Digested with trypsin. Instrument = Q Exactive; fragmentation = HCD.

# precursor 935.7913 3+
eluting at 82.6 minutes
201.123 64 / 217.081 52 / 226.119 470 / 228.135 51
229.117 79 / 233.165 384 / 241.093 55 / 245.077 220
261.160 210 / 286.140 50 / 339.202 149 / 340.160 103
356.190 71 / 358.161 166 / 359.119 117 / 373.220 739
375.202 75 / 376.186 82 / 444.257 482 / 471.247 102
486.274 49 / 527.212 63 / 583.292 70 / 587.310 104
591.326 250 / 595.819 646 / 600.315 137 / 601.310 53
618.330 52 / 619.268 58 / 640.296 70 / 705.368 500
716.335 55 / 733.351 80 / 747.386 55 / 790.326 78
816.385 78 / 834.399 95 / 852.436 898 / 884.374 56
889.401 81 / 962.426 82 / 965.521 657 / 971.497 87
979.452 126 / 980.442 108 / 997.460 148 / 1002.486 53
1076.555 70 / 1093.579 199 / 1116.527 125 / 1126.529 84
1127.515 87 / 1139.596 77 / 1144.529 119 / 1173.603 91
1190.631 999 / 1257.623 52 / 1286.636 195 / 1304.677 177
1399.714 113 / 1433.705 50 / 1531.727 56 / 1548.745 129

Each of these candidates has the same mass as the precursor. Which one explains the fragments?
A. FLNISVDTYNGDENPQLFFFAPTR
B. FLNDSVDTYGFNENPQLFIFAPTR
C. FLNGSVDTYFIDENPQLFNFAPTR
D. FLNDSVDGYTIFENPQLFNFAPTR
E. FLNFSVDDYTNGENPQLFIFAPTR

FLNGSVDTYFIDENPQLFNFAPTR (C). Matched b and y ion counts: 5 for A, 5 for B, 20 for C, 13 for D and 5 for E.

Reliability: 0.99
Interpreted peaks:
- 201.123: internal-ID-CO
- 217.081: internal-DT
- 226.119: internal-PQ
- 228.135: internal-LN
- 229.117: internal-ID
- 233.165: a2
- 245.077: internal-DE
- 261.160: b2
- 339.202: internal-PQL
- 340.160: internal-NPQ
- 356.190: y3-NH3
- 358.161: internal-IDE
- 359.119: internal-DEN
- 373.220: y3
- 375.202: b3
- 376.186: internal-FID
- 444.257: y4
- 486.274: internal-PQLF
- 527.212: internal-DTYF
- 587.310: y10-NH3²⁺
- 591.326: y5
- 595.819: y10²⁺
- 600.315: b6-H2O
- 618.330: b6
- 705.368: y6
- 733.351: b7
- 747.386: internal-PQLFNF
- 816.385: b8-H2O
- 834.399: b8
- 852.436: y7
- 965.521: y8
- 979.452: b9-H2O
- 980.442: b9-NH3
- 997.460: b9
- 1076.555: y9-NH3
- 1093.579: y9
- 1126.529: b10-H2O
- 1144.529: b10
- 1173.603: y10-NH3
- 1190.631: y10
- 1257.623: b11
- 1304.677: y11
- 1433.705: y12
- 1531.727: y13-NH3
- 1548.745: y13